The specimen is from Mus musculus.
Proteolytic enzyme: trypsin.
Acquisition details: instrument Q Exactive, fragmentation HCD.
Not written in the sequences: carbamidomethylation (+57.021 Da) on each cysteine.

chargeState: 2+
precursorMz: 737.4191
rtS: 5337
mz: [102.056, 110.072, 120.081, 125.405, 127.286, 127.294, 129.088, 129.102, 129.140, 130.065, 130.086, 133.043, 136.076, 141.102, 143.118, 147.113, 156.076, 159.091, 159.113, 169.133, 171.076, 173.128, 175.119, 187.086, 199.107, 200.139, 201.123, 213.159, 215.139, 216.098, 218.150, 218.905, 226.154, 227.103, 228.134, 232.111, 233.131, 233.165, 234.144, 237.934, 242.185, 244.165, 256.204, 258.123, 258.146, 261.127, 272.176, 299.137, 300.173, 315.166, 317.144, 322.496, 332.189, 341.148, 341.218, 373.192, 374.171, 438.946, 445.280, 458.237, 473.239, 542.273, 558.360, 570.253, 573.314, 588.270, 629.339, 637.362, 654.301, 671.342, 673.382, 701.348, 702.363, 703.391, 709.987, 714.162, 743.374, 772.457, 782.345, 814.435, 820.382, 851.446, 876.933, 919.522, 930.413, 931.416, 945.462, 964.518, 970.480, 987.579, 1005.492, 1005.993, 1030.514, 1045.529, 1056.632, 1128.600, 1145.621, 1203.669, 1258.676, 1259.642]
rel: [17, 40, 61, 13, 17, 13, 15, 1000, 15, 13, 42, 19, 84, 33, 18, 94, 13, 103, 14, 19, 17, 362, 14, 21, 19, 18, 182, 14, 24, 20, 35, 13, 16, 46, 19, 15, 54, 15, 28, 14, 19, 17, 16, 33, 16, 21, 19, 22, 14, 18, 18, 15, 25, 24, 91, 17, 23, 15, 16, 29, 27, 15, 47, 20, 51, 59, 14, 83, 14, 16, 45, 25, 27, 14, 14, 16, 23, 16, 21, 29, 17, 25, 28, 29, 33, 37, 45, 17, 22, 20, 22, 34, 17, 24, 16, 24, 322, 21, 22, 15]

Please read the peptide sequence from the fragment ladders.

Neutral precursor mass: 1472.824 Da, from m/z 737.4191 at charge 2+.

y series, C-terminal residue first, counted from water plus a proton (19.018):
y1 147.113: +128.095 = K
y2 218.150: +71.037 = A
y3 332.189: +114.039 = N
y4 445.280: +113.091 = L/I
y5 558.360: +113.080 = L/I
y6 673.382: +115.022 = D
y7 772.457: +99.075 = V
y8 919.522: +147.065 = F
y10 1145.621: +226.099 = a mass that would fit E + P
Subtracting the last y ion from MH+: 328.21 = a gap, left open

Result: [328.21 Da][226.099 Da]FVDLLNAK, incomplete where a mass is shown. Any L could be I.

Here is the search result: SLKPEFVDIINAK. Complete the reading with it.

328.21 = SLK (calculated 328.211)
226.099 = PE (calculated 226.095)
The whole peptide comes to 1472.824 Da, against 1472.824 measured.

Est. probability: 99%
Assigned peaks: 147.113 y1+ +K | 218.150 y2+ +A | 332.189 y3+ +N | 445.280 y4+ +I | 558.360 y5+ +I | 673.382 y6+ +D | 772.457 y7+ +V | 919.522 y8+ +F | 1145.621 y10+ +PE | 573.314 y10++ | 637.362 y11++ +K | 201.123 b2+ +SL | 129.102 y1-H2O+ | 130.086 y1-NH3+ | 200.139 y2-H2O+ | 315.166 y3-NH3+ | 1128.600 y10-NH3+ | 173.128 a2+ | 341.218 IIN internal | 374.171 PEF internal | 473.239 PEFV internal | 588.270 PEFVD internal | 701.348 PEFVDI internal | 102.056 imm. E | 120.081 imm. F